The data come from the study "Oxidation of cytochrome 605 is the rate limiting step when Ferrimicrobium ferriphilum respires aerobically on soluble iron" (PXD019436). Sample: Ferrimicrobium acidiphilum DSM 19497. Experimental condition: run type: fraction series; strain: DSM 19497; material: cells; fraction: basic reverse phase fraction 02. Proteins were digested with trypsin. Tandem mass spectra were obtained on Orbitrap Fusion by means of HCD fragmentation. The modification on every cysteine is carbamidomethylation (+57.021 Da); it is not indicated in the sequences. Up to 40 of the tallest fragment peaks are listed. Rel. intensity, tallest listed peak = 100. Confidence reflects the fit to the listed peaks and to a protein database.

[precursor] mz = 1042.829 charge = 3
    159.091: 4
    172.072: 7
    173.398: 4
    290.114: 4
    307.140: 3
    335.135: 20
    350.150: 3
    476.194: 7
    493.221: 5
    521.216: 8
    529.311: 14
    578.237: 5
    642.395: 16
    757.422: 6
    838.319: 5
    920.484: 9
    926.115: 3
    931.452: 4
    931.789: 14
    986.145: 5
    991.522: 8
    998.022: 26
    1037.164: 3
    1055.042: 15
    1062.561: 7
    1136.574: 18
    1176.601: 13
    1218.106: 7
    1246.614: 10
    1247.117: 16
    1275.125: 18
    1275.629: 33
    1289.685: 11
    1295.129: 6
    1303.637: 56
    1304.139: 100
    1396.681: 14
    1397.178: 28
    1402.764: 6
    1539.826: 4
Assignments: 159.091 is imm. W; 172.072 is b2; 307.140 is a3; 335.135 is b3; 350.150 is int YW; 493.221 is a4; 521.216 is b4; 529.311 is y5; 578.237 is b5; 642.395 is y6; 757.422 is y7; 838.319 is b8-NH3; 920.484 is y8; 931.452 is y25(3+); 991.522 is y9; 998.022 is y18(2+); 1055.042 is y19(2+); 1062.561 is y10; 1136.574 is y20(2+); 1176.601 is y11; 1218.106 is y21(2+); 1246.614 is y22(2+); 1247.117 is y22(2+) 13C; 1275.125 is y23(2+); 1275.629 is y23(2+) 13C; 1289.685 is y12; 1295.129 is y24-NH3(2+); 1303.637 is y24(2+); 1304.139 is y24(2+) 13C; 1396.681 is y25(2+); 1397.178 is y25(2+) 13C; 1402.764 is y13; 1539.826 is y14
Assignment: GNYWGGGYYNPTEQHLLNAAYDLPGLSR
Assignment confidence: 0.99
Modifications: none; Monoisotopic mass: 3125.4631 Da; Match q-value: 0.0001; Taxon: Ferrimicrobium acidiphilum